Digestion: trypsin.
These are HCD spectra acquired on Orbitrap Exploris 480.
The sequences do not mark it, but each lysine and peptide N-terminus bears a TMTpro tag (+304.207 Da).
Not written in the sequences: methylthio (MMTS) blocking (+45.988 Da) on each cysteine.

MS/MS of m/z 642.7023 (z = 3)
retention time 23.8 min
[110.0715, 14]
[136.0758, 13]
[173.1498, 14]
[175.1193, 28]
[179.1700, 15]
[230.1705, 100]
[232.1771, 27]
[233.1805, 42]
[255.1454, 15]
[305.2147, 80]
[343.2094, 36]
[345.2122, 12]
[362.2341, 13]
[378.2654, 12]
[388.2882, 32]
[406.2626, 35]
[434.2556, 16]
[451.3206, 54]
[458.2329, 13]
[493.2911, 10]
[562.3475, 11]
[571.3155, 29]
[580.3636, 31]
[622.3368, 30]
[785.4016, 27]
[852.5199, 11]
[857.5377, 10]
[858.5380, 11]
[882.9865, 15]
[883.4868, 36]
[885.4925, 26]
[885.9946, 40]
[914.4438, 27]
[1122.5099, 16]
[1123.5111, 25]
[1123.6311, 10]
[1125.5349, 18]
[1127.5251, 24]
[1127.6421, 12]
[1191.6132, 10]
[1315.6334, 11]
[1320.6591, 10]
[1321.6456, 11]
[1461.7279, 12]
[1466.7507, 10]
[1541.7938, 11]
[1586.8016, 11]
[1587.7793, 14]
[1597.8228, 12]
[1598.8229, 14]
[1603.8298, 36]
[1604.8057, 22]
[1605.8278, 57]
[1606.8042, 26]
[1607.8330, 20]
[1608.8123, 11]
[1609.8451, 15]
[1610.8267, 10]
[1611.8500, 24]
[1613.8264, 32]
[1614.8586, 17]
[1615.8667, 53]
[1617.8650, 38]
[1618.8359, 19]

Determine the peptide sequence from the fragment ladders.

Taking the precursor at m/z 642.7023 with its charge of 3+, we get a neutral mass of 1925.085 Da.

b ions, from the N-terminus, starting at a proton (1.007):
b1 406.2626: +405.2553 = T with the terminal +304.21
b2 493.2911: +87.0285 = S
b3 622.3368: +129.0457 = E
b4 785.4016: +163.0648 = Y
b5 914.4438: +129.0422 = E
From: last b ion; to: whole peptide (MH+ - H2O); difference: 993.64 = an unread stretch

Result: TSEYE<993.64>, incomplete where a mass is shown.

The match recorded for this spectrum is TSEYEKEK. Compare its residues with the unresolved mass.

The gap of 993.64 is K[TMTpro]EK[TMTpro], calculated 993.647.
Total: 1925.093 Da calculated, 1925.085 Da from the precursor.

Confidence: firm, 99%
Peak labels: 305.2147 -> whole tag, 451.3206 -> y1, 406.2626 -> b1, 580.3636 -> y2, 622.3368 -> b3, 914.4438 -> b5, 785.4016 -> b4, 136.0758 -> immonium Y, 378.2654 -> a1, 562.3475 -> y2-H2O, 493.2911 -> b2